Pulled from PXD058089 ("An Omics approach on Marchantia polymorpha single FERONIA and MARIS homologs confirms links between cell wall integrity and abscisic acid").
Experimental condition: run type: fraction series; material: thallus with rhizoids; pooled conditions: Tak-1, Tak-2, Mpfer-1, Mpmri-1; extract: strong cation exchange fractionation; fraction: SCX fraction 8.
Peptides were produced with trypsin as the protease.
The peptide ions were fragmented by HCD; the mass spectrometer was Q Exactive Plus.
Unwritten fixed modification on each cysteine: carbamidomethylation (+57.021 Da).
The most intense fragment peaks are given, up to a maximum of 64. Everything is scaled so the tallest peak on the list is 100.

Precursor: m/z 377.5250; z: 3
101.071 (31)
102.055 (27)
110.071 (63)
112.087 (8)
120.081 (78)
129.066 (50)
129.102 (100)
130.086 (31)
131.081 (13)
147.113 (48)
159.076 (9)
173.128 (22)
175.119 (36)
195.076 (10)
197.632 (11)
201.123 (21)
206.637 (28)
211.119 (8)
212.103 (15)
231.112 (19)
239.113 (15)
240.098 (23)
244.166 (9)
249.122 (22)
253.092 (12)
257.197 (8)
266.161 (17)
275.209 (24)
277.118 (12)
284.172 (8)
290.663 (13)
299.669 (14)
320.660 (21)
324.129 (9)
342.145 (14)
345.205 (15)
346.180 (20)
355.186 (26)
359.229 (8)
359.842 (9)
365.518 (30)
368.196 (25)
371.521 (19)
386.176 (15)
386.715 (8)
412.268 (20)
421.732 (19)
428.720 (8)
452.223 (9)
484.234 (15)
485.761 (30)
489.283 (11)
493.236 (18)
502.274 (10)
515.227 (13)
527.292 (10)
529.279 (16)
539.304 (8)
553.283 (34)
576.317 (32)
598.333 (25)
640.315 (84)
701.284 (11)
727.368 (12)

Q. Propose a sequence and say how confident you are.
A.
- QQFEADHKK, 99%

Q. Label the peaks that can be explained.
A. 101.071 (a(1)); 102.055 (E immonium); 110.071 (H immonium); 120.081 (F immonium); 129.102 (y(1)-H2O); 130.086 (y(1)-NH3); 147.113 (y(1)); 206.637 (y(3)^2+); 239.113 (b(2)-H2O); 240.098 (b(2)-NH3); 257.197 (y(2)-H2O); 275.209 (y(2)); 290.663 (y(5)-H2O^2+); 299.669 (y(5)^2+); 324.129 (int. ADH); 355.186 (y(6)-H2O^2+); 371.521 (precursor-H2O^3+); 386.176 (b(3)-H2O); 412.268 (y(3)); 428.720 (y(7)-H2O^2+); 452.223 (int. ADHK); 493.236 (y(8)-NH3^2+); 515.227 (b(4)-H2O); 527.292 (y(4)); 598.333 (y(5)); 701.284 (b(6)-H2O); 727.368 (y(6))